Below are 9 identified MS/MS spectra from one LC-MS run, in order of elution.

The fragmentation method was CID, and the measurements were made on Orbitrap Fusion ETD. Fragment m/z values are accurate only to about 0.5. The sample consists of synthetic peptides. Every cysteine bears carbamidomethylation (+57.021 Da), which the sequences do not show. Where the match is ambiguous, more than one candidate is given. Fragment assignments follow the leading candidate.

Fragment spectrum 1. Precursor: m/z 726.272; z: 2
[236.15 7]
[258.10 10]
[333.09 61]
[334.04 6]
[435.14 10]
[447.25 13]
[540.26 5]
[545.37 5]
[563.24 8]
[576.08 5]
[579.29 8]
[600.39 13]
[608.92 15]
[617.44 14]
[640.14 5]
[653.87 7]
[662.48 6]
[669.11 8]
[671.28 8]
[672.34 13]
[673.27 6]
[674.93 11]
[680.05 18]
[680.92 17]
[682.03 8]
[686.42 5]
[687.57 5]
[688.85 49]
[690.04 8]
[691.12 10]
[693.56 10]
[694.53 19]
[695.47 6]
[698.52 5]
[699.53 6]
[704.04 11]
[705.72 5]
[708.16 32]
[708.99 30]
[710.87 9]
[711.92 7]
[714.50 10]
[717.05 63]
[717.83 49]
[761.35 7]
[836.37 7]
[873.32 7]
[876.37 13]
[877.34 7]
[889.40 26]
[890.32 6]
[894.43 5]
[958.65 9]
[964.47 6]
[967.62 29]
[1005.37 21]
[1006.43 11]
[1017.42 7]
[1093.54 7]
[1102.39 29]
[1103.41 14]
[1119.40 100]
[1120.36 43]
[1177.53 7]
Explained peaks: y(2) +CG (236.15); y(3) +P (333.09); y(4) +N (447.25); y(5) +E (576.08); y(6) +D (691.12); y(8) +PT (889.40); y(9) +K (1017.42); y(10) +C (1177.53); b(3) +CNC (435.14); b(4) +K (563.24); b(6) +PT (761.35); b(7) +D (876.37); b(8) +E (1005.37); b(9) +N (1119.40); b(10)^2 +P (608.92); b(11)^2 +C (688.85); b(2)-NH3 (258.10); b(9)-NH3 (1102.39); parent-H2O^2 (717.05); b(7) M+1 (877.34); y(8) M+1 (890.32); b(8) M+1 (1006.43); b(9)-NH3 M+1 (1103.41); b(9) M+1 (1120.36)
Assignment: CNCKPTDENPCG (confidence 0.99)
Mods: only the fixed ones; Neutral mass: 1450.529 Da; Cleavage: one end was not made by the enzyme

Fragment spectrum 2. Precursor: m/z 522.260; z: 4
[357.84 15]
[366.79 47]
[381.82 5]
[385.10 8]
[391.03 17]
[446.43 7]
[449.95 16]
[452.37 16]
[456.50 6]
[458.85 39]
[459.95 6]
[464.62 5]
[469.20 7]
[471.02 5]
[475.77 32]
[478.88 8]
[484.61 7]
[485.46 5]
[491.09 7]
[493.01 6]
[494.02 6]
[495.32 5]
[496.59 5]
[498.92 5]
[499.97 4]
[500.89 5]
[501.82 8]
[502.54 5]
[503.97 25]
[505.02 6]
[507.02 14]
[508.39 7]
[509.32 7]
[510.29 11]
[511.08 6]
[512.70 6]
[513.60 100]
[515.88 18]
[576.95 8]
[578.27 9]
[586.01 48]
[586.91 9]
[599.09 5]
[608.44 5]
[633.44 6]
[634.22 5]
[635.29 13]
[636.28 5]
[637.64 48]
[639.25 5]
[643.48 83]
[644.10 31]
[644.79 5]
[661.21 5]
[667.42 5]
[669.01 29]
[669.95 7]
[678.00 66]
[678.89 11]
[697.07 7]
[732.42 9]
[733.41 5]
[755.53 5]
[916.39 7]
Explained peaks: y(5) (578.27); y(6) +G (635.29); y(7) +P (732.42); y(7)^2 (366.79); y(9) +PS (916.39); y(9)^2 (458.85); y(19)^3 (643.48); b(12)^2 (586.01); b(12)^3 (391.03); b(14)^2 +PS (678.00); b(14)^3 (452.37); b(16)^3 +PG (503.97); b(12)-H2O^2 (576.95); b(14)-H2O^2 (669.01); y(6) M+1 (636.28); y(7) M+1 (733.41)
Assignment: SASNLHALAHPAPSPGSCSPK (confidence 0.99)
Mods: only the fixed ones; Neutral mass: 2085.011 Da; Cleavage: one end was not made by the enzyme

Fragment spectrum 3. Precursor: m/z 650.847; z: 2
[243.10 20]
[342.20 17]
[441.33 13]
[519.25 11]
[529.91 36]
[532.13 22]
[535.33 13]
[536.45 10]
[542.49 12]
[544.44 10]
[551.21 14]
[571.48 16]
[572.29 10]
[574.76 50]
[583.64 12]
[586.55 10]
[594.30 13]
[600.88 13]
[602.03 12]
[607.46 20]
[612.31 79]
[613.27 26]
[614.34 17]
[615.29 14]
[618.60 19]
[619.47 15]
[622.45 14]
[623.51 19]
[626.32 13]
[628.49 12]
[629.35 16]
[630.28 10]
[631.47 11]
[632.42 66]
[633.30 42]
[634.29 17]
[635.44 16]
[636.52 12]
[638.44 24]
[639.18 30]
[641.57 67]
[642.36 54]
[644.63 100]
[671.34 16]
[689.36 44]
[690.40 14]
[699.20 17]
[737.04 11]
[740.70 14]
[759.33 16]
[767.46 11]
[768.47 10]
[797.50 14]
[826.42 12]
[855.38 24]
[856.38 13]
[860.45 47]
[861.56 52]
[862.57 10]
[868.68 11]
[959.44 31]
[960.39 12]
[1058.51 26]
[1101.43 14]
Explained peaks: y(6) (612.31); y(7) +M(+15.99) (759.33); y(8) +T (860.45); y(9) +V (959.44); y(10) +V (1058.51); y(10)^2 (529.91); b(2) +LE (243.10); b(3) +V (342.20); b(4) +V (441.33); b(6) +TM(+15.99) (689.36); b(6)-H2O (671.34); b(8)-H2O (855.38); y(6)-H2O or y(11)^2 (594.30); parent-H2O^2 (641.57); y(6) M+1 (613.27); b(6) M+1 (690.40); b(8)-H2O M+1 (856.38); y(9) M+1 (960.39)
Assignment: LEVVTM(+15.99)PSPSPK (confidence 0.99)
Mods: oxidation on M6; Neutral mass: 1299.679 Da

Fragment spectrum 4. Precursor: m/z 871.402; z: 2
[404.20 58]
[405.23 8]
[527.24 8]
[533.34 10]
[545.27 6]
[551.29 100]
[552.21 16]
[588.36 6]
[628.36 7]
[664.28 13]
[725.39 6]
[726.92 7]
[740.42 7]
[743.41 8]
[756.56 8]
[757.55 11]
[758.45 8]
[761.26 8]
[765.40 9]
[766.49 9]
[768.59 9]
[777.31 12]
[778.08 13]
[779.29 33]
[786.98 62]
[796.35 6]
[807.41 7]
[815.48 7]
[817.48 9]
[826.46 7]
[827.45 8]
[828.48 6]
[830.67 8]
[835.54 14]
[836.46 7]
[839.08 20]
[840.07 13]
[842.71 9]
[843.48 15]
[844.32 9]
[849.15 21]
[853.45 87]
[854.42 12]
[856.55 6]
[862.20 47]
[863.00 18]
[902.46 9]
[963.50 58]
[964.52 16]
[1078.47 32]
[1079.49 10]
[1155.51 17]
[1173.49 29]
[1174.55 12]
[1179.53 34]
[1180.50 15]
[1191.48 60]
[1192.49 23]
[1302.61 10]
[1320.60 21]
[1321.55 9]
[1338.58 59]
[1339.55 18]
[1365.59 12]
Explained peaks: y(3) +PCK (404.20); y(4) +F (551.29); y(6) +TI (765.40); y(8) +PT (963.50); y(9) +D (1078.47); y(10) +T (1179.53); y(12) +GE (1365.59); y(13)^2 +S (726.92); y(14)^2 +T (777.31); b(8) (779.29); b(12) (1191.48); b(13) +F (1338.58); y(4)-H2O (533.34); b(6)-H2O (545.27); b(8)-H2O (761.26); b(12)-H2O (1173.49); b(13)-H2O (1320.60); b(7) or y(5) (664.28); parent-H2O^2 (862.20); y(3) M+1 (405.23); y(4) M+1 (552.21); y(8) M+1 (964.52); y(9) M+1 (1079.49); b(12)-H2O M+1 (1174.55); y(10) M+1 (1180.50); b(12) M+1 (1192.49); b(13)-H2O M+1 (1321.55); b(13) M+1 (1339.55)
Assignment: STTSGETDPTTIFPCK (confidence 0.99)
Mods: only the fixed ones; Neutral mass: 1740.789 Da; Cleavage: one end was not made by the enzyme

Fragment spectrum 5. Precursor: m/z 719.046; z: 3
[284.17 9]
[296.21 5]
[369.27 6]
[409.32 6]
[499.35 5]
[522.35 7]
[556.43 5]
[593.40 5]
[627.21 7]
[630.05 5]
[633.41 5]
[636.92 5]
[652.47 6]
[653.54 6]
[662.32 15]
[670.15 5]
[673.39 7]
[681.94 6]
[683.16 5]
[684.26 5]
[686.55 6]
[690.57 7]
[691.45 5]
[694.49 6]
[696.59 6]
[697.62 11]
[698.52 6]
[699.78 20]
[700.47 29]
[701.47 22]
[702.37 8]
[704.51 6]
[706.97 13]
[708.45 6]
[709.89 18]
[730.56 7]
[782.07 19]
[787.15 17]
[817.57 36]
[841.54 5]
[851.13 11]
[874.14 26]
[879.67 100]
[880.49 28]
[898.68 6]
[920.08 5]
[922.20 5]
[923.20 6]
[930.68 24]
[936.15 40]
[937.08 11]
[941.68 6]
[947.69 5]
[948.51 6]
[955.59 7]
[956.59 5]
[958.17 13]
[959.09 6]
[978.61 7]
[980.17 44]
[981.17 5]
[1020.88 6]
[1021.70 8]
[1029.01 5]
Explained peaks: y(6) (787.15); y(9)^2 +NPI (556.43); y(10)^2 +F (630.05); y(11)^2 +S (673.39); y(13)^2 +CG (782.07); y(14)^2 +A (817.57); y(15)^2 +L (874.14); y(16)^2 +L (930.68); y(17)^2 +V (980.17); b(3) +PVV (296.21); b(4) +L (409.32); b(5) +L (522.35); b(6) +A (593.40)
Assignment: PVVLLACGSFNPITNM(+15.99)HLR (confidence 0.99)
Mods: oxidation on M16; Neutral mass: 2154.116 Da; Cleavage: one end was not made by the enzyme

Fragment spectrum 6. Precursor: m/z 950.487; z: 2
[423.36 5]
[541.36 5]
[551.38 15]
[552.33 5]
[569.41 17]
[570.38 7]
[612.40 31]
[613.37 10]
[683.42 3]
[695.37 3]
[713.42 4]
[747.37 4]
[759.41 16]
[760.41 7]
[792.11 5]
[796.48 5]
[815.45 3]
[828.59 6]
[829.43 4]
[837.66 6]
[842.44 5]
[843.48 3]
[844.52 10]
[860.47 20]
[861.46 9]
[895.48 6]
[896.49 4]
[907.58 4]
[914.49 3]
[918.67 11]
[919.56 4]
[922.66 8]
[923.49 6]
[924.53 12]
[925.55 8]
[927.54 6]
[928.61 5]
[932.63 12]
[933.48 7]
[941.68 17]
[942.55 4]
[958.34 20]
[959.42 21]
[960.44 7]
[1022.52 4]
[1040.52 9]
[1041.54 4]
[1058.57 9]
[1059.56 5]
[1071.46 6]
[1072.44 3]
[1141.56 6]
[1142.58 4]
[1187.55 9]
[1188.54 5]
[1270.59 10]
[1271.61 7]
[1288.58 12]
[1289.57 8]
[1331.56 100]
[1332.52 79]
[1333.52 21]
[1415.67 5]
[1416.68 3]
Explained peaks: y(8) (958.34); y(9) +L (1071.46); y(11) +PY (1331.56); b(5) (569.41); b(5)-H2O (551.38); b(8)-H2O (924.53); b(9)-NH3 (1022.52); a(5) (541.36); parent-H2O^2 (941.68); b(5) M+1 (570.38); y(9) M+1 (1072.44); y(11) M+1 (1332.52)
Assignment: LLQTLPYLPSCAVQCH (confidence 0.90); else ESEEHFKAIAQRELGR (confidence 0.05)
More than one peptide fits the precursor and some of the fragments.
Mods: only the fixed ones; Neutral mass: 1898.959 Da; Cleavage: one end was not made by the enzyme

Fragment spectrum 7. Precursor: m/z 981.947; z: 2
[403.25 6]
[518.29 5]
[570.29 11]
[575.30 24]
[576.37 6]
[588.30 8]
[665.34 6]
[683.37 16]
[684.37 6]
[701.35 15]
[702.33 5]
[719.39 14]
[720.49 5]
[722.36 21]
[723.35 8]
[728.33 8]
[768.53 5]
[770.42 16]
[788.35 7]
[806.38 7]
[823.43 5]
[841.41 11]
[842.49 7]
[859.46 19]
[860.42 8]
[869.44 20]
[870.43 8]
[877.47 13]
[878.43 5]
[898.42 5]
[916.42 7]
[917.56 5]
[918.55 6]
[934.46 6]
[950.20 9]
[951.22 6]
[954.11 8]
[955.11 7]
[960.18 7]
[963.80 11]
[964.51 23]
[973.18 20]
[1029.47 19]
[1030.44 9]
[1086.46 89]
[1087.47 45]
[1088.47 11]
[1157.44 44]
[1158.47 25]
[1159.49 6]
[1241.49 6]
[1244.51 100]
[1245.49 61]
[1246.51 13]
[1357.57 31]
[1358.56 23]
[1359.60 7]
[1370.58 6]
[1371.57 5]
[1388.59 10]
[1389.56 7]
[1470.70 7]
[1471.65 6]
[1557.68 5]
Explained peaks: y(3) +EVR (403.25); y(4) +D (518.29); y(5) +G (575.30); y(6) +F (722.36); y(7) +F (869.44); y(8) +C (1029.47); y(9) +G (1086.46); y(10) +A (1157.44); y(11) +S (1244.51); y(12) +L (1357.57); y(13) +L (1470.70); y(14) +S (1557.68); b(8) (719.39); b(9) +S (806.38); b(10) +A (877.47); b(11) +G (934.46); b(13) +CF (1241.49); b(14) +F (1388.59); y(10)-H2O^2 (570.29); y(14)-H2O^2 (770.42); b(7)-H2O (588.30); b(8)-H2O (701.35); b(9)-H2O (788.35); b(10)-H2O (859.46); b(11)-H2O (916.42); b(14)-H2O (1370.58); parent-H2O^2 (973.18); y(5) M+1 (576.37); b(8) M+1 (720.49); y(6) M+1 (723.35); b(10)-H2O M+1 (860.42); y(7) M+1 (870.43); b(10) M+1 (878.43); b(11)-H2O M+1 (917.56); y(8) M+1 (1030.44); y(9) M+1 (1087.47); y(10) M+1 (1158.47); y(11) M+1 (1245.49); y(12) M+1 (1358.56); b(14)-H2O M+1 (1371.57); b(14) M+1 (1389.56); y(13) M+1 (1471.65)
Assignment: SGSSSSLLSAGCFFGDEVR (confidence 0.99)
Mods: only the fixed ones; Neutral mass: 1961.879 Da; Cleavage: one end was not made by the enzyme

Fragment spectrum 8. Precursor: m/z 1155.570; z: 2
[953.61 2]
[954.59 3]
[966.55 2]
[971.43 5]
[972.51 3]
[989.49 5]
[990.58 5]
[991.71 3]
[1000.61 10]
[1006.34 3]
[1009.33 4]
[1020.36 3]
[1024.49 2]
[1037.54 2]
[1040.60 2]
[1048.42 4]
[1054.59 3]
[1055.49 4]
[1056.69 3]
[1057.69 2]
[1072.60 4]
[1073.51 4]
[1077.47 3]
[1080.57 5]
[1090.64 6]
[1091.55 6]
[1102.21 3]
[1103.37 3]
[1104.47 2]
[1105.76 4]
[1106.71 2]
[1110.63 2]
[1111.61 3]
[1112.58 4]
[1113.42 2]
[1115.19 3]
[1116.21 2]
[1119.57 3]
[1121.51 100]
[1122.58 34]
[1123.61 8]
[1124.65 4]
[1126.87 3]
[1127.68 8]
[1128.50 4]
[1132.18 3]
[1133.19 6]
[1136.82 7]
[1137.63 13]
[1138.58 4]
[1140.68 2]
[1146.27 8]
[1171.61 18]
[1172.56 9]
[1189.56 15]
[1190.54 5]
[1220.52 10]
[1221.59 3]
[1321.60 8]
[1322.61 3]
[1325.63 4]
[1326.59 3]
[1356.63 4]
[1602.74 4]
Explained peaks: y(8) (1024.49); y(9) +P (1121.51); y(10) +V (1220.52); y(11) +T (1321.60); b(9) (989.49); b(11) +TV (1189.56); b(9)-H2O (971.43); b(10)-H2O (1072.60); b(10)-NH3 (1073.51); b(11)-H2O (1171.61); parent-H2O^2 (1146.27); y(9) M+1 (1122.58); b(11) M+1 (1190.54); y(10) M+1 (1221.59); y(11) M+1 (1322.61)
Assignment: TIFDVGENLTVPDEFTVEER (confidence 0.90)
Mods: none; Neutral mass: 2309.125 Da; Cleavage: one end was not made by the enzyme

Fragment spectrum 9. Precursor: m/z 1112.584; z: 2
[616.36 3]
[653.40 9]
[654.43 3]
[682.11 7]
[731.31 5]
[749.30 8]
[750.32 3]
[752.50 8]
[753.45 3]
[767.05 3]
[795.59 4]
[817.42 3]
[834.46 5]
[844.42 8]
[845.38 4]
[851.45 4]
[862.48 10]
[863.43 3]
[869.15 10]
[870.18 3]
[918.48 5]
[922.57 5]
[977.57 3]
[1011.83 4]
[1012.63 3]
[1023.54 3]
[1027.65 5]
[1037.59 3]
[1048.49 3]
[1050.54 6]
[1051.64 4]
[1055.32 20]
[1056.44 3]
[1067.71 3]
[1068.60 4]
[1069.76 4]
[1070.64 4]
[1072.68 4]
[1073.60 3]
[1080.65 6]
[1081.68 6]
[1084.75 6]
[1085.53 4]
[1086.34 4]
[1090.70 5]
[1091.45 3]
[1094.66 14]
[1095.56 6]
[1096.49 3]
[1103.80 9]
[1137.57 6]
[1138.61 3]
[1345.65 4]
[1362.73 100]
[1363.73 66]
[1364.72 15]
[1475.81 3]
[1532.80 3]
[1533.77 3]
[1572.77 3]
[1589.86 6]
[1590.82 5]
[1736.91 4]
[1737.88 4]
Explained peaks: y(5) (653.40); y(6) +V (752.50); y(7) +V (851.45); y(8) +A (922.57); y(10) +GA (1050.54); y(11) +S (1137.57); y(13) +PQ (1362.73); b(8) (862.48); y(15)-H2O (1572.77); b(6)-H2O (616.36); b(8)-H2O (844.42); parent-H2O^2 (1103.80); y(5) M+1 (654.43); y(6) M+1 (753.45); b(8) M+1 (863.43); y(10) M+1 (1051.64); y(11) M+1 (1138.61); y(13) M+1 (1363.73)
Assignment: SWVFGGIDPQSGAAVVHEIVR (confidence 0.85)
Mods: none; Neutral mass: 2223.153 Da; Cleavage: one end was not made by the enzyme